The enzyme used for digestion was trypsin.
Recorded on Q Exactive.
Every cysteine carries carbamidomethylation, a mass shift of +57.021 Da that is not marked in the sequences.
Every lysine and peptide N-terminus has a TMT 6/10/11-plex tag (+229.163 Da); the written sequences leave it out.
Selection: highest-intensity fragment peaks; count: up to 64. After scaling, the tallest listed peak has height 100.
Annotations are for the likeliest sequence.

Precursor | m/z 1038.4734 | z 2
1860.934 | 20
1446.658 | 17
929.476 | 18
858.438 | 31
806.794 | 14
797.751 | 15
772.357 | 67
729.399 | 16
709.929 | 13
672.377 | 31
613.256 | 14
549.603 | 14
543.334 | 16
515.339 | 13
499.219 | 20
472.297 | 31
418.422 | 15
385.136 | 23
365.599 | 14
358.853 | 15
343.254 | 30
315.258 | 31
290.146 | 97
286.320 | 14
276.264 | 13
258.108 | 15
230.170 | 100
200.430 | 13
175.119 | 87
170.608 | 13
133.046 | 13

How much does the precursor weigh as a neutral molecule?
Mass (neutral) 2074.932 Da, computed as (m/z − 1.00728) × 2.

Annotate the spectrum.
175.119 y1, 290.146 y2, 772.357 y8, 343.254 b1, 472.297 b2, 543.334 b3, 672.377 b4, 729.399 b5, 858.438 b6, 929.476 b7, 1446.658 b12, 613.256 y6-NH3, 315.258 a1, 515.339 a3, 258.108 internal-AEG, 385.136 internal-PGDD, 230.170 intact tag

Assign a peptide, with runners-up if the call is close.
1. LEAEGEAMEDAAAPGDDR [0.99]

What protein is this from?
Isoform 2 of NADH dehydrogenase [ubiquinone] flavoprotein 3, mitochondrial (NDUFV3, P56181-2), residues 400 to 417.

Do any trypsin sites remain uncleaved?
None present.